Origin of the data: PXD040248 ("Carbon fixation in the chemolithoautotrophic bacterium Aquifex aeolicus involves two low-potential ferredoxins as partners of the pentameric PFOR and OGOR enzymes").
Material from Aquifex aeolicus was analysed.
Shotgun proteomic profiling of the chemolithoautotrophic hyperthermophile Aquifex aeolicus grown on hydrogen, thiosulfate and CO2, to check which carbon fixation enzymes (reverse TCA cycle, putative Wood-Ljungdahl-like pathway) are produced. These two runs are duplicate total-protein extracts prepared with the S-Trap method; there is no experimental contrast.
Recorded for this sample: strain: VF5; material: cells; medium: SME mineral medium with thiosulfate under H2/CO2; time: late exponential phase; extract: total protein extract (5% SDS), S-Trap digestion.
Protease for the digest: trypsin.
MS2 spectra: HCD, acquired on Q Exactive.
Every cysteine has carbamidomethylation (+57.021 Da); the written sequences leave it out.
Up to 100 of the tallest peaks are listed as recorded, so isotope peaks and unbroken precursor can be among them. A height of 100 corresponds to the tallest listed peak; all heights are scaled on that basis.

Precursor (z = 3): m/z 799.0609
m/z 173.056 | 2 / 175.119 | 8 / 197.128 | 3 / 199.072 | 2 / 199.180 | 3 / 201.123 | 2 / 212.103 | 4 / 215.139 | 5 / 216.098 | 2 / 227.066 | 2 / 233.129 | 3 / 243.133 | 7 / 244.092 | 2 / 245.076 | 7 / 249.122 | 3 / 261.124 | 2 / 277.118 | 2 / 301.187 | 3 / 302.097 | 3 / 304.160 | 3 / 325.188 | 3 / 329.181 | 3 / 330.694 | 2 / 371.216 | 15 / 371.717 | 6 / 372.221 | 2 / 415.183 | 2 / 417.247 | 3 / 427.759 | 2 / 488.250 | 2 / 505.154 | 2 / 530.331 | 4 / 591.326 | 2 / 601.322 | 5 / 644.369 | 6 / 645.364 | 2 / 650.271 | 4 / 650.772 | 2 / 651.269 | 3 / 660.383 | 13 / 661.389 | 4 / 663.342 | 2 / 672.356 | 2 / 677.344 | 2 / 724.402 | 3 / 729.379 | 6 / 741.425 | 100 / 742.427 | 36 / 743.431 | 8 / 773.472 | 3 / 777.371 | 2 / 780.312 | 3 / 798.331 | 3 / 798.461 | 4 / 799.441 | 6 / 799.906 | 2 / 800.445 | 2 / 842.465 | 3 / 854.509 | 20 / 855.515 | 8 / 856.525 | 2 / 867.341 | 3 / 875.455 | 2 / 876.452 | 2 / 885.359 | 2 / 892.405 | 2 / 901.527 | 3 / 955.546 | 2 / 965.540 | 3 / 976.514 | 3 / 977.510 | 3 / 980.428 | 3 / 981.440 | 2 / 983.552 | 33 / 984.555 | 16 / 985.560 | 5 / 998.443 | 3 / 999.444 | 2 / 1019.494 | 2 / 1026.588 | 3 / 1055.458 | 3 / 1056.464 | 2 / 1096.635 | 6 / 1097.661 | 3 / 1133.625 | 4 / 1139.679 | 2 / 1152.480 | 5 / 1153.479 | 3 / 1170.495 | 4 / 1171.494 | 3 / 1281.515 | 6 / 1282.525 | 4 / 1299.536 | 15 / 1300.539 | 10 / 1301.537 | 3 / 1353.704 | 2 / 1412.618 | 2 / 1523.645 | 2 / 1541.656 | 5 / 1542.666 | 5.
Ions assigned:
- 173.056: GD internal
- 175.119: y1
- 201.123: SL internal
- 212.103: PN internal
- 215.139: EI-CO internal
- 227.066: b2-H2O
- 243.133: EI internal
- 245.076: b2
- 302.097: GDE internal
- 304.160: y2
- 325.188: IPN internal
- 371.216: y6^2+
- 371.717: y6^2+ M+1
- 372.221: y6^2+ M+2
- 415.183: LGDE internal
- 417.247: y3
- 427.759: y7^2+
- 505.154: b4-H2O
- 530.331: y4
- 644.369: y5
- 650.271: b11^2+
- 650.772: b11^2+ M+1
- 651.269: b11^2+ M+2
- 724.402: y6-NH3
- 741.425: y6
- 742.427: y6 M+1
- 743.431: y6 M+2
- 780.312: b6-H2O
- 854.509: y7
- 855.515: y7 M+1
- 856.525: y7 M+2
- 867.341: b7-H2O
- 885.359: b7
- 965.540: y8-H2O
- 980.428: b8-H2O
- 983.552: y8
- 984.555: y8 M+1
- 985.560: y8 M+2
- 998.443: b8
- 999.444: b8 M+1
- 1055.458: b9
- 1056.464: b9 M+1
- 1096.635: y9
- 1152.480: b10-H2O
- 1153.479: b10-H2O M+1
- 1170.495: b10
- 1171.494: b10 M+1
- 1281.515: b11-H2O
- 1282.525: b11-H2O M+1
- 1299.536: b11
- 1300.539: b11 M+1
- 1301.537: b11 M+2
- 1412.618: b12
- 1523.645: b13-H2O
- 1541.656: b13
- 1542.666: b13 M+1
Hits:
1. EDYDKFSLGDEIEIPNLIER (very strong, 99%)
Modifications: none; Molecular formula: C106H163N25O38; Calculated monoisotopic mass: 2394.1591 Da; Error: +0.7 ppm; Cleavages seen: 14 of 19; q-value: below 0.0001; Protein: Aconitate hydratase A (aco, O67656); Species: Aquifex aeolicus; Precursor neutral mass: 2394.161 Da; Residues whose order the peaks leave open: E1-D2, Y3-S7